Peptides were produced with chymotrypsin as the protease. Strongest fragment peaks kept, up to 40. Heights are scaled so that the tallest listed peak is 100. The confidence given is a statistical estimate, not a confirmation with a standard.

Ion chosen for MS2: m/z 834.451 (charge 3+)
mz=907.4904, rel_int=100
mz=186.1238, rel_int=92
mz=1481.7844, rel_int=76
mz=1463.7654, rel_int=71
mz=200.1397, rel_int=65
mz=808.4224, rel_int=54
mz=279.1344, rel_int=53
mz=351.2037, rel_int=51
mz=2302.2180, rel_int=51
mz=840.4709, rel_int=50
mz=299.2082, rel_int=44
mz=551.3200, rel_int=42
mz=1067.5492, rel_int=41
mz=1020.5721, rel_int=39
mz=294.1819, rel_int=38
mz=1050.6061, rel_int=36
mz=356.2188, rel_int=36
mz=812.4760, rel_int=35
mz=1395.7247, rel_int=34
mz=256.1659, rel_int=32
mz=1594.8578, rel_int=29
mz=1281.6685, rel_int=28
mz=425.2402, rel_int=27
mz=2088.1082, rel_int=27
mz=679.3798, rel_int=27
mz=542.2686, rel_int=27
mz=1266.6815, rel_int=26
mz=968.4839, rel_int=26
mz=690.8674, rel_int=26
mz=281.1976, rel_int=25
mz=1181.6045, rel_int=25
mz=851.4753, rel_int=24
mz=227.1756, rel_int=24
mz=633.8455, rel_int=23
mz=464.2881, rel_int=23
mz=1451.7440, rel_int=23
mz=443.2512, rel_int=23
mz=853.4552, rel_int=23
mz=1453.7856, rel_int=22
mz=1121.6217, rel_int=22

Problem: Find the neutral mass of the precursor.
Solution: Using (m/z − 1.00728) × 3, the mass is 2500.331 Da.

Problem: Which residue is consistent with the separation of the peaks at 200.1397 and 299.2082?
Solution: Difference 99.0685, in line with valine (V) (residue mass 99.0684).

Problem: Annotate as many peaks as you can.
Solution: [(186.1238, "int(GK)"), (200.1397, "b2"), (281.1976, "b3-H2O"), (294.1819, "y2"), (299.2082, "b3"), (351.2037, "y3"), (443.2512, "int(TIVE)"), (464.2881, "y4"), (551.3200, "y5"), (633.8455, "b12 2+"), (679.3798, "y6"), (690.8674, "b13 2+"), (808.4224, "y7"), (812.4760, "a8"), (840.4709, "b8"), (907.4904, "y8"), (1020.5721, "y9"), (1050.6061, "b10"), (1121.6217, "y10"), (1266.6815, "b12"), (1451.7440, "y13"), (1453.7856, "a14"), (1463.7654, "b14-H2O"), (1481.7844, "b14"), (1594.8578, "b15"), (2088.1082, "y19"), (2302.2180, "y21")]

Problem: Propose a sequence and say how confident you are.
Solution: AKVDGNRVPITDNTIVEQSLGKF (confidence 0.99)

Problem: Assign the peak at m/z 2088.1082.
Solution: m/z 2088.1082 is y19: the last 19 residues (GNRVPITDNTIVEQSLGKF), charge 1+.

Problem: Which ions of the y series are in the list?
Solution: y2, y3, y4, y5, y6, y7, y8, y9, y10, y13, y19 and y21.